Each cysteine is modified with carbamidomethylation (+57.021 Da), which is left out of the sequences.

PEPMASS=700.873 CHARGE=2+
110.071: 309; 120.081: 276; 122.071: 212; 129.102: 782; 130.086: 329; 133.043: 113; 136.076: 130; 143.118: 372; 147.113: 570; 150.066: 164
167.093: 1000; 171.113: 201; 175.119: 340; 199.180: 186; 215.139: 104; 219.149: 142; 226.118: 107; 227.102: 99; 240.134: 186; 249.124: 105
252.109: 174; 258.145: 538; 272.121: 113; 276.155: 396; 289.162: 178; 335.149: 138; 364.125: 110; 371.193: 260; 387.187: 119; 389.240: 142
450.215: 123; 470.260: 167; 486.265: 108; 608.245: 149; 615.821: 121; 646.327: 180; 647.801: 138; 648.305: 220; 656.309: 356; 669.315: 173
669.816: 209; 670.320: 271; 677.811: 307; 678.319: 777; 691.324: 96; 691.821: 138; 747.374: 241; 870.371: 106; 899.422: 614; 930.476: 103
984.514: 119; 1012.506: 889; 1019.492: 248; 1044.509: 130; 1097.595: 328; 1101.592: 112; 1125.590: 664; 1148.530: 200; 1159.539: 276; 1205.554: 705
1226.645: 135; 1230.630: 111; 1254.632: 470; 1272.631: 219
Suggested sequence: GLEADRQELIEK
How sure: almost certain
Molecular formula: C59H101N17O22 | Cleavages seen: 7 of 11 | Measured neutral mass: 1399.731 Da
Labelled peaks: y1-H2O (129.102); y1-NH3 (130.086); a2 (143.118); y1 (147.113); b2 (171.113); y2-H2O (258.145); y2 (276.155); b4 (371.193); y3 (389.240); b8²⁺ (450.215); y10²⁺ (615.821); b8 (899.422); a9 (984.514); b9 (1012.506); a10 (1097.595); y9 (1101.592); b10 (1125.590); a11 (1226.645); y10 (1230.630); b11 (1254.632)

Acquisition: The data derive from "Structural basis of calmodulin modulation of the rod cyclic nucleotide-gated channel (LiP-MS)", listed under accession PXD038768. Source species: Bos taurus. Sample conditions: material: rod outer segment membranes. The proteins were cleaved with trypsin. Peptides were fragmented with HCD and the spectra were recorded on Orbitrap Exploris 480.